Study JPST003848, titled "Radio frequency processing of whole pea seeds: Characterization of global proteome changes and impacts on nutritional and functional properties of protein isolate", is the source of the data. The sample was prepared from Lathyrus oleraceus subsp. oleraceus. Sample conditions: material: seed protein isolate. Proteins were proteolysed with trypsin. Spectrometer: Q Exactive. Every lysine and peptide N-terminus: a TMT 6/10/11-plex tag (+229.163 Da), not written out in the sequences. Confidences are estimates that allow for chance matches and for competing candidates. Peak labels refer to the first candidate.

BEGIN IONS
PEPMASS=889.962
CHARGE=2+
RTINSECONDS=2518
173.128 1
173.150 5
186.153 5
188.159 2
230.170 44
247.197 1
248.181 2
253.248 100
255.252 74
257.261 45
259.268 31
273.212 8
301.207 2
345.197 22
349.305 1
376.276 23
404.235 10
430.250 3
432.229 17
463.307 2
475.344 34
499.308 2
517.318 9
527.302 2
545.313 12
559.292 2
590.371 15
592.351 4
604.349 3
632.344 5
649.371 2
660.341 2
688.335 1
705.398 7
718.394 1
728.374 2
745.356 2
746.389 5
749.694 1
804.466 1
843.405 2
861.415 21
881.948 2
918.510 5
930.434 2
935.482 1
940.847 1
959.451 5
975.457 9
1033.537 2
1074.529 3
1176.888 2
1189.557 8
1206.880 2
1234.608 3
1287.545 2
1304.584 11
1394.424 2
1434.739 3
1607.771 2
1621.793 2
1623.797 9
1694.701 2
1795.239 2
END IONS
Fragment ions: 376.276 (y1+ +K) | 475.344 (y2+ +V) | 590.371 (y3+ +D) | 705.398 (y4+ +D) | 804.466 (y5+ +V) | 918.510 (y6+ +N) | 1033.537 (y7+ +D) | 1234.608 (y9+ +SN) | 1434.739 (y11+ +SL) | 345.197 (b1+ +D) | 432.229 (b2+ +S) | 545.313 (b3+ +L) | 632.344 (b4+ +S) | 746.389 (b5+ +N) | 861.415 (b6+ +D) | 975.457 (b7+ +N) | 1074.529 (b8+ +V) | 1189.557 (b9+ +D) | 1304.584 (b10+ +D) | 527.302 (b3-H2O+) | 728.374 (b5-H2O+) | 843.405 (b6-H2O+) | 1287.545 (b10-NH3+) | 404.235 (a2+) | 517.318 (a3+) | 604.349 (a4+) | 718.394 (a5+) | 230.170 (intact tag)
Sequence: DSLSNDNVDDVK
Confidence: 99%
Chemical formula: C68[13C]8H125N17[15N]2O29
Theoretical neutral mass: 1777.9100 Da
Intensity explained: 46%
Protein: Endoplasmin homolog (KIW84_060072, A0A9D4VYL1)
Location: 652-663
Organism: Pisum sativum
Order taken from the database: none